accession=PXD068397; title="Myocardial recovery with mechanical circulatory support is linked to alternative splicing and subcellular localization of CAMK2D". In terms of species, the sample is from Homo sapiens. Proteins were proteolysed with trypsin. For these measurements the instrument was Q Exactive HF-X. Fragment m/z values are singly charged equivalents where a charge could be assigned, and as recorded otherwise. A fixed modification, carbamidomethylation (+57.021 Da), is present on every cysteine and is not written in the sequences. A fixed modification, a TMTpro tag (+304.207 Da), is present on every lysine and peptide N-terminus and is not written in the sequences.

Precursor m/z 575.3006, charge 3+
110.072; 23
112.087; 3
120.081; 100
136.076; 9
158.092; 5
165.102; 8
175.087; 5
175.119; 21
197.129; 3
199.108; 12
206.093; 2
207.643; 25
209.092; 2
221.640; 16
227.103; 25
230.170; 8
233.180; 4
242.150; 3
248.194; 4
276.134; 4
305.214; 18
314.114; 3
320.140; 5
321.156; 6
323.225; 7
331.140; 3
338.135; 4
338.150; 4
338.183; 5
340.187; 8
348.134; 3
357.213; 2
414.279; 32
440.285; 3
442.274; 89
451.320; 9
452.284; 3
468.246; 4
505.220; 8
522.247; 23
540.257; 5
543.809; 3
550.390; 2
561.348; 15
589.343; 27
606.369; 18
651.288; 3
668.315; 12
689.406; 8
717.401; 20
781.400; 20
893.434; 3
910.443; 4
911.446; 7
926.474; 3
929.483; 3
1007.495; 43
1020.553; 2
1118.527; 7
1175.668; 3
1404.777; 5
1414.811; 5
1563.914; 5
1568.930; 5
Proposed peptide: HFQPEIQW[+15.9949]YR
ID confidence: very likely
Monoisotopic mass: 1722.8803 Da | Mass error: -0.2 ppm | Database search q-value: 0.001 | Protein match: Myomesin-1 (MYOM1, P52179) | Location: 436-445 | Taxon: Homo sapiens | Order not shown by the fragments: none
Annotation:
110.072; 23 "immonium H"
112.087; 3 "immonium R-NH3"
120.081; 100 "immonium F"
136.076; 9 "immonium Y"
158.092; 5 "y1-NH3"
165.102; 8 "?"
175.087; 5 "?"
175.119; 21 "y1"
197.129; 3 "?"
199.108; 12 "int PE-CO"
206.093; 2 "?"
207.643; 25 "?"
209.092; 2 "int PE-H2O"
221.640; 16 "b1(2+)"
227.103; 25 "int PE"
230.170; 8 "?"
233.180; 4 "?"
242.150; 3 "int IQ"
248.194; 4 "?"
276.134; 4 "int FQ"
305.214; 18 "whole tag"
314.114; 3 "?"
320.140; 5 "?"
321.156; 6 "y2-NH3"
323.225; 7 "?"
331.140; 3 "int QW[+15.9949]"
338.135; 4 "?"
338.150; 4 "?"
338.183; 5 "y2"
340.187; 8 "int PEI"
348.134; 3 "?"
357.213; 2 "?"
414.279; 32 "a1"
440.285; 3 "?"
442.274; 89 "b1"
451.320; 9 "?"
452.284; 3 "?"
468.246; 4 "int QPEI"
505.220; 8 "?"
522.247; 23 "y3-H2O"
540.257; 5 "y3"
543.809; 3 "?"
550.390; 2 "?"
561.348; 15 "a2"
589.343; 27 "b2"
606.369; 18 "?"
651.288; 3 "y4-NH3"
668.315; 12 "y4"
689.406; 8 "a3"
717.401; 20 "b3"
781.400; 20 "y5"
893.434; 3 "?"
910.443; 4 "y6"
911.446; 7 "?"
926.474; 3 "b5-NH3"
929.483; 3 "?"
1007.495; 43 "y7"
1020.553; 2 "?"
1118.527; 7 "y8-NH3"
1175.668; 3 "?"
1404.777; 5 "?"
1414.811; 5 "?"
1563.914; 5 "?"
1568.930; 5 "?"